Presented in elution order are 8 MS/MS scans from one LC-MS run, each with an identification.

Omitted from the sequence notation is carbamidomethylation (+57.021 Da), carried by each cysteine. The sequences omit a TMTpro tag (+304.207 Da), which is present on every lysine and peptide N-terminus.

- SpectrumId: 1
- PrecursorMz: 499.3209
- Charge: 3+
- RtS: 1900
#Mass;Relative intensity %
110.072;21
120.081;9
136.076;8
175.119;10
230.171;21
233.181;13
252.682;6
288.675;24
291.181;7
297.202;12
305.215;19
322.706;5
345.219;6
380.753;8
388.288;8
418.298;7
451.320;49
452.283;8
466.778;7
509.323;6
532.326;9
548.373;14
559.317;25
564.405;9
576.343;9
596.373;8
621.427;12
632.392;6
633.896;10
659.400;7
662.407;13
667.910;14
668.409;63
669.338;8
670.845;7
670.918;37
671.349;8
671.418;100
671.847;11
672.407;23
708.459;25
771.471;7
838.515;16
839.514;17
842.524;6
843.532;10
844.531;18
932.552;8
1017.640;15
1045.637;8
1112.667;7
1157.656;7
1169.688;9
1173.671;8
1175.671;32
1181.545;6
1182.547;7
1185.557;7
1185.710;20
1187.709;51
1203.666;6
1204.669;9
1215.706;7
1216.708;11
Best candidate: RDIVSGLK
How sure: firm
Lower-ranked matches: none
Elemental formula: C54[13C]14H120N14[15N]4O18
Organism: Homo sapiens
Neutral mass: 1494.941 Da
Interpreted peaks: 288.675 b(2)++; 305.215 intact tag; 345.219 b(3)++; 451.320 y(1)+; 466.778 b(6)++; 559.317 b(2)-NH3+; 564.405 y(2)+; 576.343 b(2)+; 621.427 y(3)+; 671.418 b(3)-H2O+; 672.407 b(3)-NH3+; 708.459 y(4)+; 771.471 b(4)-NH3+; 932.552 b(6)+; 1017.640 a(7)+; 1045.637 b(7)+

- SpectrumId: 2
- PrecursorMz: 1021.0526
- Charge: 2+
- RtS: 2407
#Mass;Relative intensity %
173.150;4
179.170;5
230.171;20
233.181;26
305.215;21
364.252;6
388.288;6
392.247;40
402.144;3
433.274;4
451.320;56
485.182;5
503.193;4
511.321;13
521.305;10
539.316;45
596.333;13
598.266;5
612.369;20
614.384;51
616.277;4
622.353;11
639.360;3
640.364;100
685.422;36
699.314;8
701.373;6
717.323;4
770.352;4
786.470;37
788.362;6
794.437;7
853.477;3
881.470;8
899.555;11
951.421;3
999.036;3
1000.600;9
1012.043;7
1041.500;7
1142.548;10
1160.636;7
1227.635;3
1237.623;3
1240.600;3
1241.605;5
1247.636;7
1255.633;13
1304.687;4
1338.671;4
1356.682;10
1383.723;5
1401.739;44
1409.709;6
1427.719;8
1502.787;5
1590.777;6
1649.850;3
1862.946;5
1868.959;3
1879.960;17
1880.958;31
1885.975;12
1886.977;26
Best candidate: SFTPGSCTLTAYK
How sure: firm
Lower-ranked matches: none
Elemental formula: C79[13C]14H147N17[15N]4O27S
Organism: Homo sapiens
Neutral mass: 2040.091 Da
Interpreted peaks: 305.215 intact tag; 364.252 a(1)+; 392.247 b(1)+; 402.144 int PGSC; 451.320 y(1)+; 503.193 int PGSCT; 511.321 a(2)+; 521.305 b(2)-H2O+; 539.316 b(2)+; 612.369 a(3)+; 614.384 y(2)+; 616.277 int PGSCTL; 622.353 b(3)-H2O+; 640.364 b(3)+; 685.422 y(3)+; 701.373 y(10)++; 786.470 y(4)+; 794.437 b(5)+; 853.477 a(6)+; 881.470 b(6)+; 899.555 y(5)+; 1000.600 y(6)+; 1012.043 p-H2O++; 1041.500 b(7)+; 1142.548 b(8)+; 1160.636 y(7)+; 1227.635 a(9)+; 1237.623 b(9)-H2O+; 1255.633 b(9)+; 1304.687 y(9)+; 1338.671 b(10)-H2O+; 1356.682 b(10)+; 1383.723 y(10)-H2O+; 1401.739 y(10)+; 1409.709 b(11)-H2O+; 1427.719 b(11)+; 1502.787 y(11)+; 1590.777 b(12)+; 1649.850 y(12)+

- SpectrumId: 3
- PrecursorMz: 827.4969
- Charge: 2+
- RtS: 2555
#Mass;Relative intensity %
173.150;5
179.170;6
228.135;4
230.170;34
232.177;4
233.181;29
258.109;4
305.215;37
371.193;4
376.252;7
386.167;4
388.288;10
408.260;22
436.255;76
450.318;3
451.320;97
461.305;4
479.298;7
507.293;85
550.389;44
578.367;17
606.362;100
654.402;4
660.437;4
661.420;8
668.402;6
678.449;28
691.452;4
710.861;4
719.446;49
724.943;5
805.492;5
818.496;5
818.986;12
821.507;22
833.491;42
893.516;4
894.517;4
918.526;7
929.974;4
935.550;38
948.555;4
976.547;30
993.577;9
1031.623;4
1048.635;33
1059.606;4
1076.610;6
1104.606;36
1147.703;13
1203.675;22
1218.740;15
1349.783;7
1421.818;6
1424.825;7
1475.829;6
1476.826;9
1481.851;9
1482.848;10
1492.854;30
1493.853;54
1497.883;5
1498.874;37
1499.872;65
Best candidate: MAVLNE[Methyl]QVK
How sure: good
Lower-ranked matches: none
Elemental formula: C61[13C]14H130N14[15N]4O20S
Organism: Homo sapiens
Neutral mass: 1652.979 Da
Interpreted peaks: 228.135 int LN; 258.109 int NE[Methyl]; 305.215 intact tag; 371.193 int LNE[Methyl]; 386.167 int NE[Methyl]Q; 408.260 a(1)+; 436.255 b(1)+; 451.320 y(1)+; 479.298 a(2)+; 507.293 b(2)+; 550.389 y(2)+; 578.367 a(3)+; 606.362 b(3)+; 660.437 y(3)-H2O+; 661.420 y(3)-NH3+; 678.449 y(3)+; 691.452 a(4)+; 719.446 b(4)+; 805.492 a(5)+; 818.496 p-H2O++; 818.986 p-NH3++; 821.507 y(4)+; 833.491 b(5)+; 918.526 y(5)-NH3+; 935.550 y(5)+; 948.555 a(6)+; 976.547 b(6)+; 1048.635 y(6)+; 1076.610 a(7)+; 1104.606 b(7)+; 1147.703 y(7)+; 1203.675 b(8)+; 1218.740 y(8)+

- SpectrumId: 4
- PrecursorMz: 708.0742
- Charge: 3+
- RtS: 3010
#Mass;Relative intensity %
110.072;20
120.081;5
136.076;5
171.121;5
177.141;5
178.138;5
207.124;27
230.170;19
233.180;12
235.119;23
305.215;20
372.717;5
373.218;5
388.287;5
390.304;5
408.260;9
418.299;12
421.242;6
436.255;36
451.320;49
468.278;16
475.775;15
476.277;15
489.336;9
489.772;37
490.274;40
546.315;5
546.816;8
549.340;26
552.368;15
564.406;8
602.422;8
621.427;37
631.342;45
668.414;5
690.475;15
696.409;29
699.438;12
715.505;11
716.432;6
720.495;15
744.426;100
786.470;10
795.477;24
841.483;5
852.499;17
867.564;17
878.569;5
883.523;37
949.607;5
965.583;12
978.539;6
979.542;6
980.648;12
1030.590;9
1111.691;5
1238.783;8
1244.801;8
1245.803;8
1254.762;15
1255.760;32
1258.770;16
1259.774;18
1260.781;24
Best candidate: YYLPHLFPSFTK selected as M+1
How sure: firm
Lower-ranked matches: none
Elemental formula: C93[13C]14H155N17[15N]4O23
Organism: Homo sapiens
Neutral mass: 2121.201 Da (M+1 peak)
Interpreted peaks: 110.072 Imm-H; 120.081 Imm-F; 136.076 Imm-Y; 305.215 intact tag; 451.320 y(1)+; 468.278 b(1)+; 489.772 b(5)++; 490.274 b(5)++ M+1; 546.315 b(6)++; 546.816 b(6)++ M+1; 552.368 y(2)+; 631.342 b(2)+; 699.438 y(3)+; 716.432 a(3)+; 744.426 b(3)+; 786.470 y(4)+; 841.483 b(4)+; 883.523 y(5)+; 978.539 b(5)+; 979.542 b(5)+ M+1; 1030.590 y(6)+

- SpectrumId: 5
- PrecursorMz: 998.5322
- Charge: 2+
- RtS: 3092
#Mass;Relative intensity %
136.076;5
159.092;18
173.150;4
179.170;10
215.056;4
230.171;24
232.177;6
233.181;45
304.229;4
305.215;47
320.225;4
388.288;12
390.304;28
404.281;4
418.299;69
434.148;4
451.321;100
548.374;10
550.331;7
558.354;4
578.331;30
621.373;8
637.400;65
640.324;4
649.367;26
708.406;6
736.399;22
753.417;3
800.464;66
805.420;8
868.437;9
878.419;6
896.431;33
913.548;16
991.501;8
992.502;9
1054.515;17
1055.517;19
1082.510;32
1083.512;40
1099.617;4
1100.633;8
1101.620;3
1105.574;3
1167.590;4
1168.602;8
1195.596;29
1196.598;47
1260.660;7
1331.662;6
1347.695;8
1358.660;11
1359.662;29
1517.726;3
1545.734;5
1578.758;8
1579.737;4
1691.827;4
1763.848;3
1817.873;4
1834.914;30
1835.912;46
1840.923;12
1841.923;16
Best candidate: LCASCWIYWK selected as M+1
How sure: firm
Lower-ranked matches: none
Elemental formula: C81[13C]14H141N17[15N]4O21S2
Organism: Homo sapiens
Neutral mass: 1995.050 Da (M+1 peak)
Interpreted peaks: 136.076 Imm-Y; 159.092 Imm-W; 305.215 intact tag; 390.304 a(1)+; 418.299 b(1)+; 434.148 int SCW; 451.321 y(1)+; 550.331 a(2)+; 578.331 b(2)+; 621.373 a(3)+; 637.400 y(2)+; 649.367 b(3)+; 708.406 a(4)+; 736.399 b(4)+; 800.464 y(3)+; 868.437 a(5)+; 878.419 b(5)-H2O+; 896.431 b(5)+; 913.548 y(4)+; 1054.515 a(6)+; 1055.517 a(6)+ M+1; 1082.510 b(6)+; 1083.512 b(6)+ M+1; 1195.596 b(7)+; 1196.598 b(7)+ M+1; 1358.660 b(8)+; 1359.662 b(8)+ M+1

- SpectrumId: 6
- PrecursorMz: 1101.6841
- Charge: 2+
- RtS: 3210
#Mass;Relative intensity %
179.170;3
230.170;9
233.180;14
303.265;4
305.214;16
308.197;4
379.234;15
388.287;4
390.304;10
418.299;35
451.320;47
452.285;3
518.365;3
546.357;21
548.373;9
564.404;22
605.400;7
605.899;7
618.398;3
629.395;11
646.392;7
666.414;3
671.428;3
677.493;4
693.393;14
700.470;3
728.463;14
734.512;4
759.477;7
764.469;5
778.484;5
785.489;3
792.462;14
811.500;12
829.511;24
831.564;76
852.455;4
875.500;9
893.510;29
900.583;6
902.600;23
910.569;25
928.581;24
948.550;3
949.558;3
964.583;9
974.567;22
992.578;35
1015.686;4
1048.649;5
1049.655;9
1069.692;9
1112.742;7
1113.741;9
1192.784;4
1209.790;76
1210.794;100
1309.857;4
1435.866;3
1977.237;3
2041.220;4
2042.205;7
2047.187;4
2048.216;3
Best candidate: LQM[Oxidation]VTVPPIAPGILK selected as M+1
How sure: firm
Lower-ranked matches: none
Elemental formula: C90[13C]14H179N19[15N]4O25S
Organism: Homo sapiens
Neutral mass: 2201.354 Da (M+1 peak)
Interpreted peaks: 305.214 intact tag; 308.197 int PPI; 379.234 int PPIA; 390.304 a(1)+; 418.299 b(1)+; 451.320 y(1)+; 518.365 a(2)+; 546.357 b(2)+; 564.404 y(2)+; 605.400 y(9)++; 605.899 y(9)++ M+1; 629.395 b(3)-CH4SO+; 677.493 y(3)+; 693.393 b(3)+; 728.463 b(4)-CH4SO+; 734.512 y(4)+; 764.469 a(4)+; 792.462 b(4)+; 829.511 b(5)-CH4SO+; 831.564 y(5)+; 875.500 b(5)-H2O+; 893.510 b(5)+; 902.600 y(6)+; 928.581 b(6)-CH4SO+; 964.583 a(6)+; 974.567 b(6)-H2O+; 992.578 b(6)+; 1015.686 y(7)+; 1112.742 y(8)+; 1113.741 y(8)+ M+1; 1209.790 y(9)+; 1210.794 y(9)+ M+1

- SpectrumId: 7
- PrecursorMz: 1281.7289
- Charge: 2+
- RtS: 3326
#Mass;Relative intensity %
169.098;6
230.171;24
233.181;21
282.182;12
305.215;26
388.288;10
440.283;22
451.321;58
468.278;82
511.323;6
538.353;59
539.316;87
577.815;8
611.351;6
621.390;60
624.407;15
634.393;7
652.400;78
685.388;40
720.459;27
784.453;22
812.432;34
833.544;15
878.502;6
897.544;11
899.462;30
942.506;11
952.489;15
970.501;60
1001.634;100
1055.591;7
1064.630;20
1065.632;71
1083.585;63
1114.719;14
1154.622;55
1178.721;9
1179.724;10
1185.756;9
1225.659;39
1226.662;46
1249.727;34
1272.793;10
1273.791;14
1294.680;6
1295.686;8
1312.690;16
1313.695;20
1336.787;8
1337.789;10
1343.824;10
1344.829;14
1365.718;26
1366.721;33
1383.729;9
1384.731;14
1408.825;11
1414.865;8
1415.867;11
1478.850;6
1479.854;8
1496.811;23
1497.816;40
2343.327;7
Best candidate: YAICSALAASALPALVM[Oxidation]SK selected as M+1
How sure: firm
Lower-ranked matches: none
Elemental formula: C102[13C]14H195N23[15N]4O32S2
Organism: Homo sapiens
Neutral mass: 2561.443 Da (M+1 peak)
Interpreted peaks: 169.098 int PA; 282.182 int ALP; 305.215 intact tag; 440.283 a(1)+; 451.321 y(1)+; 468.278 b(1)+; 511.323 a(2)+; 538.353 y(2)+; 539.316 b(2)+; 621.390 y(3)-CH4SO+; 624.407 a(3)+; 634.393 b(3)-H2O+; 652.400 b(3)+; 685.388 y(3)+; 720.459 y(4)-CH4SO+; 784.453 y(4)+; 812.432 b(4)+; 833.544 y(5)-CH4SO+; 897.544 y(5)+; 899.462 b(5)+; 942.506 a(6)+; 952.489 b(6)-H2O+; 970.501 b(6)+; 1001.634 y(7)-CH4SO+; 1055.591 a(7)+; 1065.632 y(7)+; 1083.585 b(7)+; 1114.719 y(8)-CH4SO+; 1154.622 b(8)+; 1178.721 y(8)+; 1179.724 y(8)+ M+1; 1185.756 y(9)-CH4SO+; 1225.659 b(9)+; 1226.662 b(9)+ M+1; 1272.793 y(10)-CH4SO+; 1273.791 y(10)-CH4SO+ M+1; 1294.680 b(10)-H2O+; 1295.686 b(10)-H2O+ M+1; 1312.690 b(10)+; 1313.695 b(10)+ M+1; 1336.787 y(10)+; 1337.789 y(10)+ M+1; 1343.824 y(11)-CH4SO+; 1344.829 y(11)-CH4SO+ M+1; 1365.718 b(11)-H2O+; 1366.721 b(11)-H2O+ M+1; 1383.729 b(11)+; 1384.731 b(11)+ M+1; 1414.865 y(12)-CH4SO+; 1415.867 y(12)-CH4SO+ M+1; 1478.850 y(12)+; 1479.854 y(12)+ M+1; 1496.811 b(12)+; 1497.816 b(12)+ M+1

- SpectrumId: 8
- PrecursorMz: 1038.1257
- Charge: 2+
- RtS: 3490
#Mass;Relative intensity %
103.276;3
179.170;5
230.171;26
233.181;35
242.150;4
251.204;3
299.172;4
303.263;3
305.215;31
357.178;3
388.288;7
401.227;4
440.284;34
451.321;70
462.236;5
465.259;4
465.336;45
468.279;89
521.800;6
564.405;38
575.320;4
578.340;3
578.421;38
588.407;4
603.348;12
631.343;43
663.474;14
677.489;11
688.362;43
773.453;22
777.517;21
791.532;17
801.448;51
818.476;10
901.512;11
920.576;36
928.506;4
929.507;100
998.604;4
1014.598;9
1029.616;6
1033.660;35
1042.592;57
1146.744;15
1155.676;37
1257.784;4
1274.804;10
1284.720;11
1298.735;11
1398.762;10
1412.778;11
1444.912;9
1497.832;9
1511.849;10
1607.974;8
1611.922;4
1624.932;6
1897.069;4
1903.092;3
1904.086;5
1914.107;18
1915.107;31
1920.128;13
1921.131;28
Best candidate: YYGLQILE[Methyl]NVIK
How sure: good
Lower-ranked matches: none
Elemental formula: C86[13C]14H161N17[15N]4O25
Organism: Homo sapiens
Neutral mass: 2074.237 Da
Interpreted peaks: 242.150 int LQ; 299.172 int GLQ; 305.215 intact tag; 357.178 int E[Methyl]NV; 440.284 a(1)+; 451.321 y(1)+; 462.236 int YGLQ; 468.279 b(1)+; 564.405 y(2)+; 603.348 a(2)+; 631.343 b(2)+; 663.474 y(3)+; 688.362 b(3)+; 773.453 a(4)+; 777.517 y(4)+; 801.448 b(4)+; 901.512 a(5)+; 920.576 y(5)+; 929.507 b(5)+; 1014.598 a(6)+; 1029.616 p-NH3++; 1033.660 y(6)+; 1042.592 b(6)+; 1146.744 y(7)+; 1155.676 b(7)+; 1257.784 y(8)-NH3+; 1274.804 y(8)+; 1298.735 b(8)+; 1412.778 b(9)+; 1444.912 y(10)+; 1511.849 b(10)+; 1607.974 y(11)+; 1624.932 b(11)+

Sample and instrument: Sample organism: Homo sapiens. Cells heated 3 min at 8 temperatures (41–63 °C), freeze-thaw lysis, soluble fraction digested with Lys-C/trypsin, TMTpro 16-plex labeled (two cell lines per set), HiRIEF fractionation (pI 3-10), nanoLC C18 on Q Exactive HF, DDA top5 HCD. Recorded for this sample: material: cells; health: childhood B cell precursor acute lymphoblastic leukemia; extract: soluble protein after heat treatment; fraction: 56. Protease for the digest: trypsin. How were the spectra acquired? On Q Exactive HF, using HCD.